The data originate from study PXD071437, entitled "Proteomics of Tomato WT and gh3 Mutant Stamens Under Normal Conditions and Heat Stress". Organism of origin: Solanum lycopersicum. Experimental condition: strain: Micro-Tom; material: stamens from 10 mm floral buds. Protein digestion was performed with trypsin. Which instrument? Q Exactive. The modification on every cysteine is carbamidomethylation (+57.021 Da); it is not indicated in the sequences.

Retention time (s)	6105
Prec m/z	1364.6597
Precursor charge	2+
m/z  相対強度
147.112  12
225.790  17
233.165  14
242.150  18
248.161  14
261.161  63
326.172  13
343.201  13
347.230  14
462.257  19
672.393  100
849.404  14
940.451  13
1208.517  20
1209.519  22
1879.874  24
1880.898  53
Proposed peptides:
- LFIQTMDPEDVDKFDFDPLDVTK (90%)
Explained intensity: 72%
Bond coverage: 7 of 22
Order not shown by the fragments: L1-F2, I3-D7, P8-D17, P18-L19
Peaks accounted for: 672.39: y6 | 261.16: b2 | 1879.87: y16 | 462.26: y4 | 242.15: internal IQ | 233.17: a2 | 849.40: b7 | 347.23: y3 | 248.16: y2 | 940.45: y16++ | 326.17: internal DPL | 147.11: y1